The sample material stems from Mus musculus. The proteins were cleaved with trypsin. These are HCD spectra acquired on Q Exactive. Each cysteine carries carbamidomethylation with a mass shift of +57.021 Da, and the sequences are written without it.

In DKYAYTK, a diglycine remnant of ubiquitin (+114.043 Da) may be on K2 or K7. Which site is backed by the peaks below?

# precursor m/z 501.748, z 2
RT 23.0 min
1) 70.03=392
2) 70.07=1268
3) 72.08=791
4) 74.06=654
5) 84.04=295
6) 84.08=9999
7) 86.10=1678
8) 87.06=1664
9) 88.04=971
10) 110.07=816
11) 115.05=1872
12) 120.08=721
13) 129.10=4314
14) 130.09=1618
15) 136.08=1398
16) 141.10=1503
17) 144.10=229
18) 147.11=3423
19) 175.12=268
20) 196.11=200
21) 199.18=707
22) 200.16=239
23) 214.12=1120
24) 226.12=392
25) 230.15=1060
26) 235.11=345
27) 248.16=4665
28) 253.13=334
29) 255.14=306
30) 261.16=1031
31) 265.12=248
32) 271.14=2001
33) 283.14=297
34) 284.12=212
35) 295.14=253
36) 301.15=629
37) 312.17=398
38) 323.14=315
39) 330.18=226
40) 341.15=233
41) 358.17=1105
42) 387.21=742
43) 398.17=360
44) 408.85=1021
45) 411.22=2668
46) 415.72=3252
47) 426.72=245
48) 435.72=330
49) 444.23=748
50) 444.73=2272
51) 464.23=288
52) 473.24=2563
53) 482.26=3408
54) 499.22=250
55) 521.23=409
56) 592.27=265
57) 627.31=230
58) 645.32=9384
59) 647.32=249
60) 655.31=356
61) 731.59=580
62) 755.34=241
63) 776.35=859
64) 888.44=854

Site assignment: K2 (DK(gg)YAYTK). A fit to y1 at 147.11, y2 at 248.16 and y5 at 645.32 is obtained with K2 and not with K7.

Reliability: very high, 99%
Ion assignments: [(84.08, "imm K-NH3"), (645.32, "y5"), (248.16, "y2"), (129.10, "y1-H2O"), (147.11, "y1"), (482.26, "y4"), (411.22, "y3"), (130.09, "y1-NH3"), (136.08, "imm Y"), (358.17, "b2"), (230.15, "y2-H2O"), (88.04, "a1"), (444.23, "y6++"), (74.06, "imm T"), (521.23, "b3"), (398.17, "int(YAY)"), (435.72, "y6-NH3++"), (592.27, "b4"), (499.22, "int(YAYT)"), (755.34, "b5"), (341.15, "b2-NH3"), (627.31, "y5-H2O"), (330.18, "a2")]